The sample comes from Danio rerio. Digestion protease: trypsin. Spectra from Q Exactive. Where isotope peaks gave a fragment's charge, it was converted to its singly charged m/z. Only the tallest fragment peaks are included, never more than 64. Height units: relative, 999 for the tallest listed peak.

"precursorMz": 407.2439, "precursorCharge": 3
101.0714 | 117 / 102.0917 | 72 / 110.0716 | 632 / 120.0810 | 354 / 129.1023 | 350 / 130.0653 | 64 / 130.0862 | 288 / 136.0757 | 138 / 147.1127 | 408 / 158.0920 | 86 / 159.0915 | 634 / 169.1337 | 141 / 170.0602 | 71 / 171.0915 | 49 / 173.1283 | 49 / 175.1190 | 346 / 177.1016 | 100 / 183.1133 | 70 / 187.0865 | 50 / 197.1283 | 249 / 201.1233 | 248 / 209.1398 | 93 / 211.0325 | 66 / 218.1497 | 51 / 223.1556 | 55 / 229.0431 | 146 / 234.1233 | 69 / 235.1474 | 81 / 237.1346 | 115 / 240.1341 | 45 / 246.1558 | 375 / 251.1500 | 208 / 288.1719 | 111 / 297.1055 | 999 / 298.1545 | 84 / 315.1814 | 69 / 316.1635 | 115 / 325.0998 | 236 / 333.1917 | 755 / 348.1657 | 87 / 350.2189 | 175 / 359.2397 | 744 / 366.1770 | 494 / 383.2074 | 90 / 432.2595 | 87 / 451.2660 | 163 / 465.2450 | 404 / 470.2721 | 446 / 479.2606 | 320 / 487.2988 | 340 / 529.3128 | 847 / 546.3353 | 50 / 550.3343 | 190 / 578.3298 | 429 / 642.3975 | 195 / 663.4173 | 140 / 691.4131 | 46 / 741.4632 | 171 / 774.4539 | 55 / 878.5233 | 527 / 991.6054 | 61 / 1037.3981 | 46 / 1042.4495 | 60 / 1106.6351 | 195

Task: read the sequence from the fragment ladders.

The precursor m/z of 407.2439 at charge 3+ translates to a neutral mass of 1218.710 Da.

y-ion series, C-terminus onward, starting at 19.018 (water plus a proton):
y1 147.1127: +128.0949 = K
y2 333.1917: +186.0790 = W
y3 432.2595: +99.0678 = V
y4 529.3128: +97.0533 = P
y5 642.3975: +113.0847 = L/I
y6 741.4632: +99.0657 = V
y7 878.5233: +137.0601 = H
y8 991.6054: +113.0821 = L/I
y9 1106.6351: +115.0297 = D
Intact peptide (MH+) less the final y ion: 113.08 = L/I

b ladder from the N-terminus, baseline proton = 1.007:
b? 479.2606: +478.2533 = a gap (residues unknown)
b? 578.3298: +99.0692 = V
b? 691.4131: +113.0833 = L/I

The matched peptide reads LDLHVIPVWK and has a calculated mass of 1218.712 Da. Note that the steps do not separate L from I.

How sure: 0.99
What each peak is:
110.0716 Imm-H
129.1023 y1-H2O
130.0862 y1-NH3
147.1127 y1
159.0915 Imm-W
169.1337 internal PV-CO
197.1283 internal PV
201.1233 a2
209.1398 internal HV-CO
223.1556 internal LH-CO
237.1346 internal HV
240.1341 b4^2
251.1500 internal LH
315.1814 y2-H2O
316.1635 y2-NH3
333.1917 y2
350.2189 internal LHV
366.1770 internal DLH
383.2074 internal PVW
432.2595 y3
451.2660 a4
465.2450 internal DLHV
479.2606 b4
529.3128 y4
550.3343 a5
578.3298 b5
642.3975 y5
663.4173 a6
691.4131 b6
741.4632 y6
878.5233 y7
991.6054 y8
1106.6351 y9